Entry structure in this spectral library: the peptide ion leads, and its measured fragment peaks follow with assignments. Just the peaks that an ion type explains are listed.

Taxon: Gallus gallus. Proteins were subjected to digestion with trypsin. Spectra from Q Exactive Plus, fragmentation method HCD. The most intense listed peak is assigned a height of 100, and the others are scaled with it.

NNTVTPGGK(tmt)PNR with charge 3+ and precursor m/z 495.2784
> 112.0873 3 <imm R-NH3>
> 173.1287 11 <int TV-CO>
> 175.1192 11 <y(1)>
> 183.1124 3 <int TV-H2O>
> 198.0874 2 <int NT-H2O>
> 201.1238 9 <int TV>
> 212.0668 16 <b(2)-NH3>
> 216.0987 2 <int NT>
> 229.0934 16 <b(2)>
> 230.1708 7 <intact tag>
> 312.1306 10 <b(3)-H2O>
> 313.1123 4 <b(3)-NH3>
> 330.1421 5 <b(3)>
> 369.1873 3 <y(3)-NH3>
> 386.2159 5 <y(3)>
> 400.7508 3 <y(5)^2>
> 429.2615 15 <y(6)^2>
> 469.2755 11 <y(7)-NH3^2>
> 477.7884 100 <y(7)^2>
> 519.3061 6 <y(8)-H2O^2>
> 519.8008 4 <y(8)-NH3^2>
> 528.3121 53 <y(8)^2>
> 569.3602 5 <int K(tmt)PN>
> 577.8459 23 <y(9)^2>
> 628.3704 16 <y(10)^2>
> 685.3885 2 <y(11)^2>
> 857.5105 3 <y(6)>
> 937.5421 3 <y(7)-NH3>
> 954.5697 12 <y(7)>
> 1055.6102 2 <y(8)>
Estimated confidence: 99%

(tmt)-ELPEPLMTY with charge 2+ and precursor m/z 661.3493
> 104.0533 17 <imm M>
> 136.0751 5 <imm Y>
> 182.0809 25 <y(1)>
> 183.1487 14 <int LP-CO>
> 205.1003 7 <int MT-CO>
> 211.1441 13 <int LP>
> 230.1698 9 <intact tag>
> 233.0949 9 <int MT>
> 265.1176 4 <y(2)-H2O>
> 283.1284 23 <y(2)>
> 331.2161 4 <a(1)>
> 342.1828 3 <int PLM>
> 359.2136 20 <b(1)>
> 396.1581 6 <y(3)-H2O>
> 437.2381 3 <int LPEP>
> 444.3012 5 <a(2)>
> 472.2962 48 <b(2)>
> 569.3496 3 <b(3)>
> 670.3986 11 <a(4)>
> 698.3911 100 <b(4)>
> 795.4403 8 <b(5)>
> 880.5314 19 <a(6)>
> 908.5250 35 <b(6)>
> 1039.5620 5 <b(7)>
Estimated confidence: 99%